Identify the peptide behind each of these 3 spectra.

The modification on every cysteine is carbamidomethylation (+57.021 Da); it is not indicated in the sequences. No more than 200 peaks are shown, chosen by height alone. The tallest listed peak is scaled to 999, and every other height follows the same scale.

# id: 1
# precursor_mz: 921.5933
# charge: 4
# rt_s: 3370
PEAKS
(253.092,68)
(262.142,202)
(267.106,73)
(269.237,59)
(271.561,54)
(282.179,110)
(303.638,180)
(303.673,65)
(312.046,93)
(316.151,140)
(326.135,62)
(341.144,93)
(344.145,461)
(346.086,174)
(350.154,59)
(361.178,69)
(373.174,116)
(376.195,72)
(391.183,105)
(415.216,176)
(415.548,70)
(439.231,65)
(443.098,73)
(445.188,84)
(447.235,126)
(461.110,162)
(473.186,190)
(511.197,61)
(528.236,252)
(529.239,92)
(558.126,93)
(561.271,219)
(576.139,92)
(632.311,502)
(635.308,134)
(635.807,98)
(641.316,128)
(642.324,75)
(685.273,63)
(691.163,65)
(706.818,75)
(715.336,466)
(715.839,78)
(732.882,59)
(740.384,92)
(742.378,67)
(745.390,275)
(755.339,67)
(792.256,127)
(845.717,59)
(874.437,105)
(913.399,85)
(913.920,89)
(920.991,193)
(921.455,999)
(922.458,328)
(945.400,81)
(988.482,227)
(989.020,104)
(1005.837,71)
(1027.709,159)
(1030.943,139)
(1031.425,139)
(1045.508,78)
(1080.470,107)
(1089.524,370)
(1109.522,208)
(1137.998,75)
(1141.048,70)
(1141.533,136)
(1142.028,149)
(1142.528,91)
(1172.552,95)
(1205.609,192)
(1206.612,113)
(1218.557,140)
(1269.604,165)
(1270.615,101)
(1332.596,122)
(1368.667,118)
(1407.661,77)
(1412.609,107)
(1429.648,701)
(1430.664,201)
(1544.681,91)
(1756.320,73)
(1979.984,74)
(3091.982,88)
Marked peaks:
262.142  y2
316.151  a3
326.135  b3-H2O
344.145  b3
346.086  internal-DDD
373.174  y3-H2O
391.183  y3
445.188  a4
461.110  internal-DDDD
473.186  b4
528.236  y4
529.239  y4 iso1
635.308  y11++
635.807  y11++ iso1
641.316  y5
642.324  y5 iso1
740.384  y6
989.020  y26+++
1030.943  y18++
1080.470  y19++
1137.998  y20++
1172.552  y10
1205.609  y11-CH4SO
1206.612  y11-CH4SO iso1
1269.604  y11
1270.615  y11 iso1
Ranked matches:
* DLDEMDDDDDDDDVGDHDDDHPGM(+15.99)EVVLHEDK (90%)
Precursor mass error: -4.1 ppm | Matched intensity: 28% | Protein: 116 kDa U5 small nuclear ribonucleoprotein component (EFTUD2, Q15029) | Measured neutral mass: 3682.344 Da

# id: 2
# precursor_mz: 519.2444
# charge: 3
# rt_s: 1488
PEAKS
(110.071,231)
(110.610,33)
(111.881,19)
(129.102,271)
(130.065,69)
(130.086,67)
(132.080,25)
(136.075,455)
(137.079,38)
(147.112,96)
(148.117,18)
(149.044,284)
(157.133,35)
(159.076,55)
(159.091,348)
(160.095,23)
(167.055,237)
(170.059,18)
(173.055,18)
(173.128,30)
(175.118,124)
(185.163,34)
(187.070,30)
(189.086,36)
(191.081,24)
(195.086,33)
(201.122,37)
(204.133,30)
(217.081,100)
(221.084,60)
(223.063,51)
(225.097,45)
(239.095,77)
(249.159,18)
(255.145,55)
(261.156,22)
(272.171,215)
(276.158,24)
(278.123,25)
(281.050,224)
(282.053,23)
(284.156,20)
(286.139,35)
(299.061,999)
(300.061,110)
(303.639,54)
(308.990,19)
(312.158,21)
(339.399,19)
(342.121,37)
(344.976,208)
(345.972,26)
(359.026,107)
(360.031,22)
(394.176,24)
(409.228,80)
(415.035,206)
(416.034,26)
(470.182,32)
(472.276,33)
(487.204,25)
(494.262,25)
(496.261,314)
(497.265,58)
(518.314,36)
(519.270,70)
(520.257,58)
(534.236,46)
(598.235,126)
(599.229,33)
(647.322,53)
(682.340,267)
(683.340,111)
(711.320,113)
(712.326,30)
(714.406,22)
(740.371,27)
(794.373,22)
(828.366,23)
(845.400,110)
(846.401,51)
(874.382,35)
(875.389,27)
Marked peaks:
110.071  imm. H
136.075  imm. Y
137.079  imm. Y iso1
159.091  imm. W
160.095  imm. W iso1
175.118  y1
255.145  y2-NH3
272.171  y2
278.123  b3-CH4SO
342.121  b3
409.228  y3
470.182  b4
496.261  y4
497.265  y4 iso1
534.236  b5-CH4SO
598.235  b5
647.322  b6-CH4SO
682.340  y5
683.340  y5 iso1
711.320  b6
712.326  b6 iso1
828.366  y6-NH3
845.400  y6
846.401  y6 iso1
874.382  b7
875.389  b7 iso1
Ranked matches:
* M(+15.99)GHQQLYWSHPR (99%)
Precursor mass error: -2.3 ppm | Matched intensity: 41% | Protein: Small ribosomal subunit protein uS14 (RPS29, P62273) | Measured neutral mass: 1554.711 Da

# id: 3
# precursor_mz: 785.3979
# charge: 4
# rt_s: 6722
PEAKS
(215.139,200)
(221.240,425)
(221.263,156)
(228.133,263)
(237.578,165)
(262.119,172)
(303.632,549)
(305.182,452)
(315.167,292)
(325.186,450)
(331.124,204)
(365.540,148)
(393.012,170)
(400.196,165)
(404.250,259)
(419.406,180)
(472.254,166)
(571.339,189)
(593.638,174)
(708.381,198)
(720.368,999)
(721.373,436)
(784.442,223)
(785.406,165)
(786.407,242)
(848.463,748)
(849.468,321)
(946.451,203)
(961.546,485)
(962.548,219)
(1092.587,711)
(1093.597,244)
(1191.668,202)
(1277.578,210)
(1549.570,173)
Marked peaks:
228.133  internal-IN
262.119  internal-GGF
305.182  y3
315.167  b3
325.186  internal-INP
331.124  internal-TND
400.196  internal-VHY
404.250  y4
472.254  internal-PLGGF
720.368  y7
721.373  y7 iso1
848.463  y8
849.468  y8 iso1
961.546  y9
962.548  y9 iso1
1092.587  y10
1093.597  y10 iso1
1191.668  y11
Ranked matches:
* SINPLGGFVHYGEVTNDFVMLKGCVVGTK (90%)
Precursor mass error: -1.7 ppm | Matched intensity: 64% | Protein: Large ribosomal subunit protein uL3 (RPL3, P39023) | Measured neutral mass: 3137.562 Da

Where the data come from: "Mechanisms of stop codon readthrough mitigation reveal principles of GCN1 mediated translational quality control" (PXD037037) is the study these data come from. Organisms in this study: Caenorhabditis elegans and Homo sapiens. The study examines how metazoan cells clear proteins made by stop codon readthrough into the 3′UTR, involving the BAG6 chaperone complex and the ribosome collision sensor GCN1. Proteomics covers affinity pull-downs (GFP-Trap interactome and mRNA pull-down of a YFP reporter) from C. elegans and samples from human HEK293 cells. The digesting enzyme was trypsin. The mass spectrometer used was Q Exactive HF, with HCD as the fragmentation method.